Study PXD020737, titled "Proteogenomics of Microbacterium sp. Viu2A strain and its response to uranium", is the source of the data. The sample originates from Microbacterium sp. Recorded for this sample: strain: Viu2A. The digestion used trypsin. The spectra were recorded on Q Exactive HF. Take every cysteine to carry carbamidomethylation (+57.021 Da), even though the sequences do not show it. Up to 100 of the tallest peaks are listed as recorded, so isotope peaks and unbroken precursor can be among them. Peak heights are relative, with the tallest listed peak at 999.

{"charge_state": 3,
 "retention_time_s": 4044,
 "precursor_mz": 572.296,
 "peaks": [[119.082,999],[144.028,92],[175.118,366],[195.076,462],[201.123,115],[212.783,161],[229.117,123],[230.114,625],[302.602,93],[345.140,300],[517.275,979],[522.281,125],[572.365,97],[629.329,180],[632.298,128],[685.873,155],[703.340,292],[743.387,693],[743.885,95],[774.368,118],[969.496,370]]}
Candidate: TQDIVDRLAADGGVER [very high, 99%]
Modified residues: none | Bond coverage: 9 of 15 | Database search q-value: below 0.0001 | From protein: Glycerol kinase GlpK (glpK, A0ACD4B1M4) | Position in protein: 107-122
Peak identities:
- y1+, 175.118
- internal DI-CO, 201.123
- internal DI, 229.117
- b2+, 230.114
- b3+, 345.140
- y5+, 517.275
- y10++, 522.281
- y12++, 629.329
- y6+, 632.298
- y13++, 685.873
- y7+, 703.340
- y14++, 743.387
- y14++ 13C, 743.885
- y8+, 774.368